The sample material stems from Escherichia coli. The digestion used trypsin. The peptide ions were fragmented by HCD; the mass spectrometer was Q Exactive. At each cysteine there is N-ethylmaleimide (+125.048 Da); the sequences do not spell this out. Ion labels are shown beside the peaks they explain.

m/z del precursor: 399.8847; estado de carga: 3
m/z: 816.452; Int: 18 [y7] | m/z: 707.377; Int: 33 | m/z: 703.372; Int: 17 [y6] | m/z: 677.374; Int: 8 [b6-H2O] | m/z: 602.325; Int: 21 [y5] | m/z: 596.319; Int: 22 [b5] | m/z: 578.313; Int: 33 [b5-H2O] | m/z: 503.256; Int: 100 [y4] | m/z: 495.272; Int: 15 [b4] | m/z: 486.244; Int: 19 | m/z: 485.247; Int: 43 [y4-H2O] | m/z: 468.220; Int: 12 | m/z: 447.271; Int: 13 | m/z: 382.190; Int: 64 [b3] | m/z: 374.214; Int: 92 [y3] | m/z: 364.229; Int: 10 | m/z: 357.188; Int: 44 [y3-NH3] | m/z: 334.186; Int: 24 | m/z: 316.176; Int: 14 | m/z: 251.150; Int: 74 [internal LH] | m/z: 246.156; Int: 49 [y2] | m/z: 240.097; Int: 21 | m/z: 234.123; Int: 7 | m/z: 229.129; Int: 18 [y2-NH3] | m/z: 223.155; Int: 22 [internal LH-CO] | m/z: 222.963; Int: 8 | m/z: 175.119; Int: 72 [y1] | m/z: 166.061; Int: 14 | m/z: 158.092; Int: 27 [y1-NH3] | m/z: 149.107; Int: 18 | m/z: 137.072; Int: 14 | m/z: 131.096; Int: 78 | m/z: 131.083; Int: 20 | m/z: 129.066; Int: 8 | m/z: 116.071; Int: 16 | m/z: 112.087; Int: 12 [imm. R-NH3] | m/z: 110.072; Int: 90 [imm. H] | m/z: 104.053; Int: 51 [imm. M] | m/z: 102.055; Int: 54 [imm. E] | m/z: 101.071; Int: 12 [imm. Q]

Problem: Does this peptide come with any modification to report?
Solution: None to report.

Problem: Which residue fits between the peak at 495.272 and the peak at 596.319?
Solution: It works out to 101.047, which fits threonine (T) (residue mass 101.048).

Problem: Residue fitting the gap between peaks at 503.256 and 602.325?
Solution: Observed difference: 99.069. Matching residue: valine (V). Residue mass: 99.068.

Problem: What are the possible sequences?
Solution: {"MLHLTVEQAR": "99%"}

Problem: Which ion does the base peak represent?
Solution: The identity of the m/z 503.256 peak is y4: the last 4 residues (EQAR), charge 1+.

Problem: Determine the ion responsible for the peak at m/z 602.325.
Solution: m/z 602.325 is labelled y5, which refers to the last 5 residues (VEQAR), charge 1+.

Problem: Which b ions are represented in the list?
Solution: b3, b4 and b5.